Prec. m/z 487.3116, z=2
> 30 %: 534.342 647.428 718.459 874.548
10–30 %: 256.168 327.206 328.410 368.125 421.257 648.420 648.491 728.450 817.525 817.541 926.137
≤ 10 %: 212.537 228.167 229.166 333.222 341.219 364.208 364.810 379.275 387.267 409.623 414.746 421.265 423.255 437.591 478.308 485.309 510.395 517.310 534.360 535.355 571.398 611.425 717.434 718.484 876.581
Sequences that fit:
1. VGVAILVRF 99%
PTMs: none
Elemental formula: C47H80N12O10
Theoretical neutral mass: 972.6120 Da
Mass error: -3.5 ppm
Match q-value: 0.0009
Protein's organism: Mus musculus
Precursor neutral mass: 972.609 Da
Order taken from the database: V7-F9
Ion assignments: 228.167 = a3, 256.168 = b3, 327.206 = b4, 341.219 = int. GVAI, 421.257 = y3, 478.308 = p-H2O++, 517.310 = y4-NH3, 534.342 = y4, 535.355 = b6-H2O, 647.428 = y5, 718.459 = y6, 817.525 = y7, 874.548 = y8

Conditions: Organism(s): Mus musculus. Sample details: material: plasma; extract: endogenous peptide extract. The peptides were measured without protease digestion. Instrument of acquisition: timsTOF HT.